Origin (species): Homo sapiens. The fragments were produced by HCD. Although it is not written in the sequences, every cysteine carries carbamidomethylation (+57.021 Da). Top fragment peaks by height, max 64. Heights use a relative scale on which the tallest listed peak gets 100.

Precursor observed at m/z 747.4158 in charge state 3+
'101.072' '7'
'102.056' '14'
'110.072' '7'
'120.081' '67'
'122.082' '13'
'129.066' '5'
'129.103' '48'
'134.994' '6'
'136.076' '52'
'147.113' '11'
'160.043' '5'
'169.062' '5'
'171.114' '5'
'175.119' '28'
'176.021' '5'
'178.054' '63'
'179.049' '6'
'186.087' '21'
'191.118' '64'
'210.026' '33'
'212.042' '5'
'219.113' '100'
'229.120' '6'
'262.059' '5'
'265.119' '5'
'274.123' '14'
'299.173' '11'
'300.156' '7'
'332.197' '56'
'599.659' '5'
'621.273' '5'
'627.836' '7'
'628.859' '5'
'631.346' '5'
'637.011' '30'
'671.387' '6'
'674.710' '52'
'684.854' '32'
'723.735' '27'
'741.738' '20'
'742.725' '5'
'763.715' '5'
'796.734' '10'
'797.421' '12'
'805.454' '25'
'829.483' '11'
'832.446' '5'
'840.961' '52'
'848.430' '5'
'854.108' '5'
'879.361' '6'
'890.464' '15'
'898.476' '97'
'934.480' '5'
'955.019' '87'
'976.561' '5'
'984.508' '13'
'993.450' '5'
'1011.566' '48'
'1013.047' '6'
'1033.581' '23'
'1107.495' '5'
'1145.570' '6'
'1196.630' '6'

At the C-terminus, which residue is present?
Arginine, written R.

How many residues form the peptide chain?
Number of residues: 20.

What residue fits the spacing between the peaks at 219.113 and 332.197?
The spacing of 113.084 matches leucine or isoleucine (L/I), whose residue mass is 113.084.

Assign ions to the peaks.
| m/z | ion |
|---|---|
| 175.119 | y1 +R |
| 671.387 | y6 |
| 984.508 | y9 +PSE |
| 627.836 | y11++ +NR |
| 684.854 | y12++ +N |
| 840.961 | y15++ +ALK |
| 898.476 | y16++ +D |
| 955.019 | y17++ +L |
| 637.011 | y17+++ |
| 1011.566 | y18++ +L |
| 674.710 | y18+++ |
| 723.735 | y19+++ +F |
| 219.113 | b2 +AF |
| 332.197 | b3 +L |
| 631.346 | b6 +LDA |
| 628.859 | b11++ |
| 299.173 | y5-NH3++ |
| 832.446 | y15-NH3++ |
| 191.118 | a2 |
| 741.738 | p-NH3+++ |
| 229.120 | int. LD |
| 300.156 | int. LDA |
| 101.072 | Imm-Q |
| 102.056 | Imm-E |
| 120.081 | Imm-F |

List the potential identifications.
AFLLDALKNNRPSEGPLQTR
Match confidence: 99%